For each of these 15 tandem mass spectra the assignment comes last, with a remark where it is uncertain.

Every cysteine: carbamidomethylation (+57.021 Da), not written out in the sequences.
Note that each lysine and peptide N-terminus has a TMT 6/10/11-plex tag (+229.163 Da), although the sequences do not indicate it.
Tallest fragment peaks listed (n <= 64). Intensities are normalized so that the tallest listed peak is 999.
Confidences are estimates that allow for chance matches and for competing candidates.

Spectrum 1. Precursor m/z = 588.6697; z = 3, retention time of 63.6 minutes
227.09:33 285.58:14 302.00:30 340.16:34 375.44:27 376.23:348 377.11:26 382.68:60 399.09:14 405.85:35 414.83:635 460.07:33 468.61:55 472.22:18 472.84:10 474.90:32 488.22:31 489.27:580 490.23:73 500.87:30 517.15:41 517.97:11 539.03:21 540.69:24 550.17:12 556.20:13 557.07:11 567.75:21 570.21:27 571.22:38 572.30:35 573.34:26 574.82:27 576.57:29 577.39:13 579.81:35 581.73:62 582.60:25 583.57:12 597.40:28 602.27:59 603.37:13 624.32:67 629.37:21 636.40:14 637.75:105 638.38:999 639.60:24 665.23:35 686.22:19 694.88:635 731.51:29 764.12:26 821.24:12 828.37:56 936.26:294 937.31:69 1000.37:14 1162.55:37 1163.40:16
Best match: SFSNVGDPEIIK - near certain
Modifications: only the fixed ones; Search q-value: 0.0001; Measured neutral mass: 1762.987 Da
Ion assignments: 376.23 y1+; 377.11 y1+ 13C; 414.83 y5++; 468.61 b7++; 489.27 y2+; 490.23 y2+ 13C; 500.87 y7++; 517.15 b8++; 581.73 b9++; 602.27 y3+; 603.37 y3+ 13C; 638.38 b10++; 665.23 b4+; 694.88 b11++; 731.51 y4+; 828.37 y5+; 936.26 b7+; 937.31 b7+ 13C; 1162.55 b9+; 1163.40 b9+ 13C

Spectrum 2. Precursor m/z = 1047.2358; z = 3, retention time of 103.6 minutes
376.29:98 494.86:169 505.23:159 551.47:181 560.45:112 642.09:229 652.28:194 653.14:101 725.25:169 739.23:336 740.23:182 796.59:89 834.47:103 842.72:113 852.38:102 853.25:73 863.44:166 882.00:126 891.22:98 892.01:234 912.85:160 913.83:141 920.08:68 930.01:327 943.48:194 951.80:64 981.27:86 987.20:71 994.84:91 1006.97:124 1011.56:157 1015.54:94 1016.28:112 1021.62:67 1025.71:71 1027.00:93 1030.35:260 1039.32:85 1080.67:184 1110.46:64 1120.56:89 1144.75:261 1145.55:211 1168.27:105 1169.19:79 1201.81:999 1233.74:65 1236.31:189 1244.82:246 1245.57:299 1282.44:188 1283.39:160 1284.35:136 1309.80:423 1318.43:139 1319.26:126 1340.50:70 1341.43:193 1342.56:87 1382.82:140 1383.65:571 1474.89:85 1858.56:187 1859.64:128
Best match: VLHVVQTLYPFSSVTEEELSFEK - near certain
Modifications: only the fixed ones; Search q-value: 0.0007; Measured neutral mass: 3138.686 Da
Ion assignments: 376.29 y1+; 505.23 y2+; 560.45 b8++; 642.09 b9++; 652.28 y3+; 653.14 y3+ 13C; 739.23 y4+; 740.23 y4+ 13C; 852.38 y5+; 981.27 y6+; 1015.54 b16++; 1110.46 y7+; 1144.75 b18++; 1244.82 b20++; 1282.44 b9+; 1283.39 b9+ 13C; 1318.43 b21++; 1340.50 y9+; 1382.82 b22++

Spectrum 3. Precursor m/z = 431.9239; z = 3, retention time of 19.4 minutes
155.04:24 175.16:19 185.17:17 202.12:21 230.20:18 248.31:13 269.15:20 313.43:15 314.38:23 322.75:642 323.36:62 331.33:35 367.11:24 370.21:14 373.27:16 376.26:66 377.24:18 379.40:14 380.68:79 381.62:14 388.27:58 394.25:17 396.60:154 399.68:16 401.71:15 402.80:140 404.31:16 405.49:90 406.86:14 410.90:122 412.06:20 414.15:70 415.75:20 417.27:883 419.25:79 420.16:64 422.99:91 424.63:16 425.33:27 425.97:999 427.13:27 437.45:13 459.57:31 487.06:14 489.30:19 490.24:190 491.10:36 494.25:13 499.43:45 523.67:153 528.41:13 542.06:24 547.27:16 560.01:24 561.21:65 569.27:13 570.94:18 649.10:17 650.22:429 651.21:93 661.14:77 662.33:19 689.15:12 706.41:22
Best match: LFDQANK - likely / FIENANK - long shot
Measured neutral mass: 1292.750 Da
Ion assignments, assuming the first: 367.11 b4++; 376.26 y1+; 377.24 y1+ 13C; 402.80 y5++ or b5++; 425.97 parent-H2O+++; 490.24 y2+ or b2+; 561.21 y3+

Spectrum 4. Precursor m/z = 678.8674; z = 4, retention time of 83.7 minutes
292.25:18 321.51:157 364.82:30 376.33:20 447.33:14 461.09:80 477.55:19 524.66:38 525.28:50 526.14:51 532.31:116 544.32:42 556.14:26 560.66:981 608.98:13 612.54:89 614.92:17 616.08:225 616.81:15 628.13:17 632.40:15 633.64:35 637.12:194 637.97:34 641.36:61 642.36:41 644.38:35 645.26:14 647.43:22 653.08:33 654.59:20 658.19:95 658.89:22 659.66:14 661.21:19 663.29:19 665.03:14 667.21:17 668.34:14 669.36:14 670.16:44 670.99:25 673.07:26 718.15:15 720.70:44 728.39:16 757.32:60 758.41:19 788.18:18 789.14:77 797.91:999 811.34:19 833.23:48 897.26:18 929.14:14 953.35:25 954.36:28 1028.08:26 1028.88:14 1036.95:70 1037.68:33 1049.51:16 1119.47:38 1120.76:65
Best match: TQQGLYQAPGPNPQFQSPPAK - near certain
Modifications: only the fixed ones; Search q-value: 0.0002; Measured neutral mass: 2711.440 Da
Ion assignments: 321.51 y4++; 364.82 y5++; 376.33 y1+; 461.09 b6++; 544.32 y3+; 560.66 b8++; 637.12 b10++; 641.36 y4+; 644.38 b4+; 645.26 b4+ 13C; 757.32 b5+; 758.41 b5+ 13C; 797.91 y13++; 833.23 y14++; 1119.47 b8+

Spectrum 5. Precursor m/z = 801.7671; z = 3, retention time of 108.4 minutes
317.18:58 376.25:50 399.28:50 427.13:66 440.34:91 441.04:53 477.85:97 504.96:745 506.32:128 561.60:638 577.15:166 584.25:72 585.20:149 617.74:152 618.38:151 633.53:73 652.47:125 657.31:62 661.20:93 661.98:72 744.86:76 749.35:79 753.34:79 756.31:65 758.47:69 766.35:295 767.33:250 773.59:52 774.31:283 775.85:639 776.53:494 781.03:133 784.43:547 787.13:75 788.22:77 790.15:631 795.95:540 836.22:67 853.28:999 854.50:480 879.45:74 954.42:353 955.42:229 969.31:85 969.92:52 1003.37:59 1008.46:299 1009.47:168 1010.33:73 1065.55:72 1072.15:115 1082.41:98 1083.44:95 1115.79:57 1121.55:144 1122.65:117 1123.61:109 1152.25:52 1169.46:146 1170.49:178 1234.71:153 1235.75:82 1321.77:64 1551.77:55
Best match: YLPYLELLSQTPTANAHSR - near certain
Modifications: only the fixed ones; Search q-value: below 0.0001; Measured neutral mass: 2402.279 Da
Ion assignments: 427.13 y8++; 440.34 b5++; 477.85 y9++; 504.96 b6++; 506.32 b2+; 584.25 y5+; 585.20 y11++ or b3-H2O+; 617.74 b8++; 652.47 b9-H2O++; 661.20 b9++; 756.31 y7+; 766.35 b4+; 775.85 b11++; 795.95 parent-H2O+++; 836.22 y8-NH3+; 853.28 y8+; 879.45 b5+; 954.42 y9+; 955.42 y9+ 13C; 1008.46 b6+; 1009.47 b6+ 13C; 1082.41 y10+; 1121.55 b7+; 1122.65 b7+ 13C; 1169.46 y11+; 1234.71 b8+; 1235.75 b8+ 13C; 1321.77 b9+

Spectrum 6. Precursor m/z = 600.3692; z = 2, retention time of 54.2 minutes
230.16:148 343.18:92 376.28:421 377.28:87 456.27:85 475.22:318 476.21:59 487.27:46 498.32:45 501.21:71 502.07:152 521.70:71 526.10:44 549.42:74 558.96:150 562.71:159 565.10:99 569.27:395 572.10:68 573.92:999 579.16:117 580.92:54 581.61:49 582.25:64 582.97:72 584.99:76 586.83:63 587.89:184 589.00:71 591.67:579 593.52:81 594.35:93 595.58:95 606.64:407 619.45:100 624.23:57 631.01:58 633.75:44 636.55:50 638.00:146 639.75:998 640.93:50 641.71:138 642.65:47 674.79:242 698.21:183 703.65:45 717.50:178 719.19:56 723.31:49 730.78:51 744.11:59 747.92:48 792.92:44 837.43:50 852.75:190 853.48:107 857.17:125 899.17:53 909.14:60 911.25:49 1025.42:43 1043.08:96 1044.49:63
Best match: ILLEVNNR - near certain
Modifications: only the fixed ones; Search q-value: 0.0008; Measured neutral mass: 1198.724 Da
Ion assignments: 343.18 b1+; 456.27 b2+; 502.07 y4+; 569.27 b3+; 591.67 parent-H2O++; 631.01 y5+; 698.21 b4+; 744.11 y6+; 857.17 y7+; 911.25 b6+; 1025.42 b7+

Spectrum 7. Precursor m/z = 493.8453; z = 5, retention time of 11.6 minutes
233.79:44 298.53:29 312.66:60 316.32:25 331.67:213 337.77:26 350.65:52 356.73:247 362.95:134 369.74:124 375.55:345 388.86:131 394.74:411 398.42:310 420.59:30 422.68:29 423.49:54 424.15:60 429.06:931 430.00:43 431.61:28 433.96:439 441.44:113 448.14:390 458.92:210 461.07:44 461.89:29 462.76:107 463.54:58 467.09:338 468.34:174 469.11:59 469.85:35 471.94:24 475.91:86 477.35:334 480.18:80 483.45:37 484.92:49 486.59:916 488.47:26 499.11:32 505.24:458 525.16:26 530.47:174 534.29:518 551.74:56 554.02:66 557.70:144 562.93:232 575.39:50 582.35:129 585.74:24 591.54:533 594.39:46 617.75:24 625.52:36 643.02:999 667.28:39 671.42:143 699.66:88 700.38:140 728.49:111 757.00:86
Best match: AHSAGAAASGGGGPQAQAHGEPHGR - near certain
Modifications: only the fixed ones; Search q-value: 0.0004; Measured neutral mass: 2464.190 Da
Ion assignments: 362.95 b6++; 398.42 b7++; 429.06 y12+++; 433.96 b8++; 448.14 y13+++ or y4-H2O+; 467.09 y14+++; 477.35 b9++; 505.24 y16+++; 525.16 b3+; 530.47 y10++; 534.29 b11++ or y17+++; 557.70 y18+++; 562.93 b12++; 582.35 b13-H2O++; 591.54 b13++; 643.02 y12++; 671.42 y13++; 699.66 y14++ or b22+++; 728.49 y15++; 757.00 y16++

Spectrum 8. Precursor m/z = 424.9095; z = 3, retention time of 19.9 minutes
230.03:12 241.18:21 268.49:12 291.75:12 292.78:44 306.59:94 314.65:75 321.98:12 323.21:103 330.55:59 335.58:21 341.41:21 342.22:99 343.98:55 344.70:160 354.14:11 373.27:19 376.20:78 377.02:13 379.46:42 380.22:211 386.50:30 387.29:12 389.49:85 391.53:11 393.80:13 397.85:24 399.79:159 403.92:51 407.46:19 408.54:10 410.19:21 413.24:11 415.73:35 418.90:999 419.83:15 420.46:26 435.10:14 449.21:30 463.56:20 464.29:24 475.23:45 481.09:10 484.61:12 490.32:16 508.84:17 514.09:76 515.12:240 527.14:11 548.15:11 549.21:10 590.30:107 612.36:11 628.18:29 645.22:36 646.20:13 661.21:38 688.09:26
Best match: HNMADVK - very likely
Modifications: only the fixed ones; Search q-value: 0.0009; Measured neutral mass: 1271.707 Da
Ion assignments: 306.59 b3++; 342.22 b4++; 376.20 y1+; 377.02 y1+ 13C; 399.79 b5++; 418.90 parent-H2O+++; 449.21 b6++; 475.23 y2+; 590.30 y3+; 661.21 y4+

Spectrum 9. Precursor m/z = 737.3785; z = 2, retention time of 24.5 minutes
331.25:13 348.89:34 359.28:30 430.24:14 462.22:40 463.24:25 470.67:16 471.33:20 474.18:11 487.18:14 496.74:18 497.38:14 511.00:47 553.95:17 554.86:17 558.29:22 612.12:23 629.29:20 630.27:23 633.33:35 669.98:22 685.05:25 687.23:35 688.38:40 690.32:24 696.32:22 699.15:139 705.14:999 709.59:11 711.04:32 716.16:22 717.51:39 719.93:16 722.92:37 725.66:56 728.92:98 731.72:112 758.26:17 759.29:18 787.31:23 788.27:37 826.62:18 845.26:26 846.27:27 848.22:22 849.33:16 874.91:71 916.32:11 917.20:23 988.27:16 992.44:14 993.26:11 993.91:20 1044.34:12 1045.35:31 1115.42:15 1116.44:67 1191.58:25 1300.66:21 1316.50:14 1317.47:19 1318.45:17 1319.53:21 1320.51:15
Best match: EAGAEASPSGAAAR - very likely
Modifications: only the fixed ones; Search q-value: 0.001; Measured neutral mass: 1472.742 Da
Ion assignments: 612.12 y7-NH3+; 629.29 y7+; 687.23 b5+; 699.15 y8-NH3+; 716.16 y8+; 787.31 y9+; 845.26 b7+

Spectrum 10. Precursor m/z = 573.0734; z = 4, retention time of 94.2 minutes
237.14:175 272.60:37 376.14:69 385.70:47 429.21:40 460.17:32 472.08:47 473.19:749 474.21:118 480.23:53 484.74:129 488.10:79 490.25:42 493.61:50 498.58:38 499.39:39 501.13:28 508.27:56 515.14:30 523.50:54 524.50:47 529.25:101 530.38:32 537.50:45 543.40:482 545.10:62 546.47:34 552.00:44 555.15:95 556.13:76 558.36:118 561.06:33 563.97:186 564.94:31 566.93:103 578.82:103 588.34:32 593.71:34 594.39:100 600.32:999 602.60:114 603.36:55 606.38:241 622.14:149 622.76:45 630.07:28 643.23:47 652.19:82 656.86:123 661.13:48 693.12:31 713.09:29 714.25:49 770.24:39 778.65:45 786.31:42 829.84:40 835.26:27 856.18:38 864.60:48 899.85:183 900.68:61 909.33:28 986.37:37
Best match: VEQALSEVASSLQSSAPK - near certain
Modifications: only the fixed ones; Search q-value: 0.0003; Measured neutral mass: 2288.264 Da
Ion assignments: 237.14 y2++; 376.14 y1+; 473.19 y2+; 474.21 y2+ 13C; 543.40 b8++; 558.36 a3+ or y9-H2O++; 578.82 b9++; 602.60 y10++; 622.14 b10++; 652.19 y11++; 656.86 b11-H2O++

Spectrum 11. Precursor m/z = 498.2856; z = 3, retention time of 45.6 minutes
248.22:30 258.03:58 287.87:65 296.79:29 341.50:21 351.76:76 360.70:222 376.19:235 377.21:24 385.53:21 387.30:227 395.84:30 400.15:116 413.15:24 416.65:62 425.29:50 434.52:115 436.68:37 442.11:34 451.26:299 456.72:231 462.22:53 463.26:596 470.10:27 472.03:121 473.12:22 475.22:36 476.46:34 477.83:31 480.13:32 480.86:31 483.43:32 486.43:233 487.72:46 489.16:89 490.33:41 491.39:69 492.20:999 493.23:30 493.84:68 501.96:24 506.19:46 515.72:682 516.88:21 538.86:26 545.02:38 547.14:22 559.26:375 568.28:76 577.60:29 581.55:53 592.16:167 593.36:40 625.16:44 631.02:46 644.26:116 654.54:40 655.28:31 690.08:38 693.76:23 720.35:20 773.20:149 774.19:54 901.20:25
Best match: AVPFEQESK - near certain
Modifications: only the fixed ones; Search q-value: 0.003; Measured neutral mass: 1491.835 Da
Ion assignments: 360.70 y4++; 376.19 y1+; 377.21 y1+ 13C; 387.30 b5++; 400.15 b2+; 451.26 b6++; 463.26 y2+; 492.20 parent-H2O+++; 515.72 b7++; 547.14 y7++; 559.26 b8++; 592.16 y3+; 593.36 y3+ 13C; 644.26 b4+; 720.35 y4+; 773.20 b5+; 774.19 b5+ 13C

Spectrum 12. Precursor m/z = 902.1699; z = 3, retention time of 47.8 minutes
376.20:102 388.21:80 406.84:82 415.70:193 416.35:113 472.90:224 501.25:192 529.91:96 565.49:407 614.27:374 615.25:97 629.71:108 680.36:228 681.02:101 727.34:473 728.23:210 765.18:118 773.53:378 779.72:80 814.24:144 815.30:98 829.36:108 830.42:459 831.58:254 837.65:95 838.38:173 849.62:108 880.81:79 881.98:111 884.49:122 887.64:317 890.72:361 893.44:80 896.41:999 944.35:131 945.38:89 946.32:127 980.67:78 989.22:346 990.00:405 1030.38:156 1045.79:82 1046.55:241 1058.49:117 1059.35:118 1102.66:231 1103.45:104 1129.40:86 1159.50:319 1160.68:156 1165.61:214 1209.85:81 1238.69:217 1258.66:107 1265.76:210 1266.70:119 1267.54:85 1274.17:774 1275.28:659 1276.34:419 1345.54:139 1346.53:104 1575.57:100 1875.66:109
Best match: GTILISSEEGETEANNPKK - near certain
Modifications: only the fixed ones; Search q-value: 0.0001; Measured neutral mass: 2703.488 Da
Ion assignments: 376.20 y1+; 388.21 b2+; 415.70 y3++; 472.90 y4++; 501.25 b3+; 529.91 y5++; 565.49 y6++; 614.27 b4+; 615.25 b4+ 13C; 629.71 y7++; 680.36 y8++; 727.34 b5+; 728.23 b5+ 13C; 773.53 y10++; 829.36 y11-NH3++ or y11-H2O++; 830.42 y3+; 831.58 y3+ 13C; 838.38 y11++; 880.81 b15++; 893.44 y12-H2O++; 896.41 parent-H2O+++; 946.32 y13++; 980.67 y14-H2O++; 990.00 y14++; 1030.38 b8+; 1046.55 y15++; 1058.49 y5+; 1102.66 y16++; 1159.50 b9+ or y17++; 1165.61 b18++; 1209.85 y18++; 1258.66 y7+; 1345.54 b11+; 1346.53 b11+ 13C; 1575.57 b13+

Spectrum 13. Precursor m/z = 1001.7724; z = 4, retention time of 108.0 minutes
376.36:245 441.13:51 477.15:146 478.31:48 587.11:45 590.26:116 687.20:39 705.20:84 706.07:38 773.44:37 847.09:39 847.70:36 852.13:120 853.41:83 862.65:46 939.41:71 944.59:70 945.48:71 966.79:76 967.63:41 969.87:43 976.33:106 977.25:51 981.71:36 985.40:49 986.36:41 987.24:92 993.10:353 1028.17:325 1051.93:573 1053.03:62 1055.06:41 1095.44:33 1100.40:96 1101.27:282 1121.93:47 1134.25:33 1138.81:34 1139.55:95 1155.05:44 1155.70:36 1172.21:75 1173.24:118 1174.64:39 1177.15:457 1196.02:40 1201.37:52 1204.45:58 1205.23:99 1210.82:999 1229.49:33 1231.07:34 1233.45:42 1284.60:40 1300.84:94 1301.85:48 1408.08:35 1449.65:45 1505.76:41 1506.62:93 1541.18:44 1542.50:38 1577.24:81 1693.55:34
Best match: ANYGLVEPVPFEFPPMSAHWTPEALAAFDLTK - very likely
Modifications: only the fixed ones; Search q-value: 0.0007; Measured neutral mass: 4003.060 Da
Ion assignments: 376.36 y1+; 477.15 y2+; 478.31 y2+ 13C; 590.26 y3+; 687.20 y4-H2O+; 705.20 y4+; 706.07 y4+ 13C; 852.13 y5+; 976.33 b7+; 977.25 b7+ 13C; 1300.84 b21++; 1541.18 b26++; 1577.24 b27++

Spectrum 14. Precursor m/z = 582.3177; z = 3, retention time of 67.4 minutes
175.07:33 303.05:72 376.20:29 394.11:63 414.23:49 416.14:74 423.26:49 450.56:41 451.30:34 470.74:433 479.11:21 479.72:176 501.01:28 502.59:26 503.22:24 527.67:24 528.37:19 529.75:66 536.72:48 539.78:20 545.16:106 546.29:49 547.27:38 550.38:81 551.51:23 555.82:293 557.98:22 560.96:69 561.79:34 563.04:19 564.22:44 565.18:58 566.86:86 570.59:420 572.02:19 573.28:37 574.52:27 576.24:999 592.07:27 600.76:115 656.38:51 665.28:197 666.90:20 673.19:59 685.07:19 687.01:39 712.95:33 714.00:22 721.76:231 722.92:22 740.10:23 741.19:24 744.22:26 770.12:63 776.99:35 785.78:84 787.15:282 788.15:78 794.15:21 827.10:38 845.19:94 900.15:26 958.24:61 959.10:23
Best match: LGASEGTINQEIQR - near certain
Modifications: only the fixed ones; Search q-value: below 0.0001; Measured neutral mass: 1743.931 Da
Ion assignments: 175.07 y1+; 303.05 y2+; 416.14 y3+; 450.56 y7++; 470.74 b8-H2O++; 479.72 b8++; 529.75 y9++; 536.72 b9++; 545.16 y4+; 546.29 y4+ 13C; 576.24 parent-H2O+++; 600.76 b10++; 665.28 b11++; 721.76 b12++; 744.22 b6+; 785.78 b13++; 787.15 y6+; 788.15 y6+ 13C; 845.19 b7+

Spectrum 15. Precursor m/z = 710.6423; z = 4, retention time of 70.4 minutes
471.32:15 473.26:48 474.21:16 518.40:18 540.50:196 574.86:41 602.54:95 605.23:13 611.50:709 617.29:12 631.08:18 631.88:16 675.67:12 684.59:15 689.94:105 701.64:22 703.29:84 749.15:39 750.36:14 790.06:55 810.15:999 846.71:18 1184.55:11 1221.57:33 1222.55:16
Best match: SSPCSTGEILKPPPPSEGSPK - very likely
Modifications: only the fixed ones; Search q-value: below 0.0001; Measured neutral mass: 2838.540 Da
Ion assignments: 574.86 b9++; 602.54 y13+++ or y10-H2O++; 611.50 y10++; 790.06 y11++; 810.15 b11++; 1221.57 y10+; 1222.55 y10+ 13C

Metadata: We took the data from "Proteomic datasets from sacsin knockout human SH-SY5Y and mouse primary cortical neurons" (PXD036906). The biological source of the sample is Mus musculus. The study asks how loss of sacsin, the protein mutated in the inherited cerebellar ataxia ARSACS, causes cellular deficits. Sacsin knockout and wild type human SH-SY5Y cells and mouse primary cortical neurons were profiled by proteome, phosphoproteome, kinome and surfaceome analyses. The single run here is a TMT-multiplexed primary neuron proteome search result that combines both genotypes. The protease used was trypsin. Spectra were acquired by CID fragmentation. Fragment masses are of low resolution, good to about 0.5 m/z.